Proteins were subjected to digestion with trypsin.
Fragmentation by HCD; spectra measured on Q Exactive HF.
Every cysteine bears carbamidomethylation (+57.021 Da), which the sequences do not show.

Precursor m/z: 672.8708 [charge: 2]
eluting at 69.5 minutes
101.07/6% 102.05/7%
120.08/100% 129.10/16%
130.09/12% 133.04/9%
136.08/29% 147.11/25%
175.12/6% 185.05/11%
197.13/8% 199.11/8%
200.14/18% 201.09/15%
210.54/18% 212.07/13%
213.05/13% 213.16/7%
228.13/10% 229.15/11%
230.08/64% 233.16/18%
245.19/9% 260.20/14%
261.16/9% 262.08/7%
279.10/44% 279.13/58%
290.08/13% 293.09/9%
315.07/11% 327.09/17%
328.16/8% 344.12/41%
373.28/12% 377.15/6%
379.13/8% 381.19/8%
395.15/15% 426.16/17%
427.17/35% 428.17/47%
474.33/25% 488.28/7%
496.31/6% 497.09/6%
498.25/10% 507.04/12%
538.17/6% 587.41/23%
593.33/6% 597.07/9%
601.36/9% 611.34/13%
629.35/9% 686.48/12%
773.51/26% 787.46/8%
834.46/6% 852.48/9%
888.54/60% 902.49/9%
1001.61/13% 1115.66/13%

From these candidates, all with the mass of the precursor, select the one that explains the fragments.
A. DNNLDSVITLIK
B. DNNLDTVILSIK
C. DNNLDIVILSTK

A - DNNLDSVITLIK. b and y ions with a match: 12 for A, 8 for B and 7 for C.

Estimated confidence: 0.99
Assigned peaks:
| m/z | ion |
|---|---|
| 147.11 | y1 +K |
| 260.20 | y2 +I |
| 373.28 | y3 +L |
| 474.33 | y4 +T |
| 587.41 | y5 +I |
| 686.48 | y6 +V |
| 773.51 | y7 +S |
| 888.54 | y8 +D |
| 1001.61 | y9 +L |
| 1115.66 | y10 +N |
| 230.08 | b2 +DN |
| 344.12 | b3 +N |
| 129.10 | y1-18 |
| 130.09 | y1-17 |
| 212.07 | b2-18 |
| 213.05 | b2-17 |
| 327.09 | b3-17 |